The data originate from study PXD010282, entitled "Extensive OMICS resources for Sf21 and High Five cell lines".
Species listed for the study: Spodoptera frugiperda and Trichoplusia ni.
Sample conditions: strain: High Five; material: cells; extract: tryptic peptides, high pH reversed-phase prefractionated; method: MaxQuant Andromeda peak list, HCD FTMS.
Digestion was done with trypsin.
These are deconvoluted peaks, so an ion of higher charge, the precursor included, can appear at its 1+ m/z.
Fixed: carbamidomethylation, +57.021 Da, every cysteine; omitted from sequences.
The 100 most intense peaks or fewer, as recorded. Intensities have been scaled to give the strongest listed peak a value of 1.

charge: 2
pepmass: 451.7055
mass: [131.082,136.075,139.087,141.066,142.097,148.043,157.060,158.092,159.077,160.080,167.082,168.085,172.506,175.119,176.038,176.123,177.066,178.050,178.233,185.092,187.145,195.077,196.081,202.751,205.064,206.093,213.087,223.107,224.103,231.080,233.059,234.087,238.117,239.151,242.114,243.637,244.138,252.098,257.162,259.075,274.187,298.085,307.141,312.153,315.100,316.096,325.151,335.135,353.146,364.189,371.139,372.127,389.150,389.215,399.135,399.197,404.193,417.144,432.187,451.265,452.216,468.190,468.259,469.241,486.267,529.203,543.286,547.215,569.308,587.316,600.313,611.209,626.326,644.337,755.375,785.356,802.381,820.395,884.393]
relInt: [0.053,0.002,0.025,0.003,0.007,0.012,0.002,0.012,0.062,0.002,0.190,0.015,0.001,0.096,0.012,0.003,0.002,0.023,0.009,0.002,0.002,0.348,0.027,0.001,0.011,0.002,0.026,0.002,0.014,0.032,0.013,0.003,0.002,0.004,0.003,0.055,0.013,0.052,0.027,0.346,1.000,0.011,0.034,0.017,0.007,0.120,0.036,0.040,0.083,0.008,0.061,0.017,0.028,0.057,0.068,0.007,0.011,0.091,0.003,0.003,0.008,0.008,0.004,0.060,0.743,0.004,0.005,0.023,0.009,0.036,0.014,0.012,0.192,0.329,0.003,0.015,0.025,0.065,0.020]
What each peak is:
175.119  y1 +R
274.187  y2 +V
389.215  y3 +D
486.267  y4 +P
243.637  y4(2+)
587.316  y5 +T
644.337  y6 +G
259.075  b2 +[Gln->pyro-Glu]-QM[Oxidation]
316.096  b3 +G
417.144  b4 +T
158.092  y1-17
257.162  y2-17
468.259  y4-18
469.241  y4-17
569.308  y5-18
626.326  y6-18
195.077  b2-64
252.098  b3-64
298.085  b3-18
353.146  b4-64
399.135  b4-18
611.209  b6-18
231.080  a2
389.150  a4
131.082  int GT-28
141.066  int GT-18
159.077  int GT
185.092  int PD-28
205.064  int M[Oxidation]G
213.087  int PD
312.153  int PDV
160.080  int GT 13C
176.123  y1 13C
196.081  b2-64 13C
244.138  y4(2+) 13C
Sequence: [Gln->pyro-Glu]-QM[Oxidation]GTPDVR [99%]
Theoretical neutral mass: 901.3964 Da | Precursor mass error: +0.1 ppm | Share of listed intensity explained: 84% | Backbone bonds with an ion: 6 of 7 | Residues whose order the peaks leave open: Q1-M2